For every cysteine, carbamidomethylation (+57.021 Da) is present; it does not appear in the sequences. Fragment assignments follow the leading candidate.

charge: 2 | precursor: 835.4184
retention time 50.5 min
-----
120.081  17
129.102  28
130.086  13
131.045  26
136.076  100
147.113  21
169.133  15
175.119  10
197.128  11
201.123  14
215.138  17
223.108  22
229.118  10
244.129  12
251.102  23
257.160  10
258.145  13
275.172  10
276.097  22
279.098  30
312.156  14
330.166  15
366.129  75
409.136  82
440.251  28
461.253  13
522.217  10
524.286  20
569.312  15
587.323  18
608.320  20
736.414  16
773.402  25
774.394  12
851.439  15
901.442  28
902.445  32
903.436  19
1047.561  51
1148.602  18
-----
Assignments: 120.081 [imm. F]; 129.102 [y(1)-H2O+]; 130.086 [y(1)-NH3+]; 131.045 [b(1)+]; 136.076 [imm. Y]; 147.113 [y(1)+]; 169.133 [int(PV-CO)]; 197.128 [int(PV)]; 201.123 [int(DL-CO)]; 215.138 [int(LT)]; 229.118 [int(DL)]; 244.129 [int(DK)]; 251.102 [int(YD-CO)]; 257.160 [y(2)-H2O+]; 258.145 [y(2)-NH3+]; 275.172 [y(2)+]; 276.097 [b(2)-H2O+]; 279.098 [int(YD)]; 312.156 [int(PVD)]; 330.166 [int(DLT)]; 409.136 [b(3)+]; 440.251 [int(PVDK)]; 461.253 [y(3)+]; 522.217 [b(4)+]; 524.286 [y(8)++]; 587.323 [int(PVDKF)]; 608.320 [y(4)+]; 736.414 [y(5)+]; 773.402 [int(PVDKFW)]; 851.439 [y(6)+]; 1047.561 [y(8)+]; 1148.602 [y(9)+]
Best match: (+43.01)-SYDLTPVDKFWQK (0.99)
Elemental formula: C78H112N18O23 | Precursor error: +4.5 ppm | Matched intensity: 78% | Bonds covered: 10 of 12

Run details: The biological material was derived from Homo sapiens. Experimental condition: material: lung tissue; clinical group: lung squamous cell carcinoma tumor; method: label-free LC-MS/MS, Q Exactive, basic reversed-phase fractionation; fraction: bRPLC fraction 03. Proteins were digested with trypsin. Method used for fragmentation: HCD.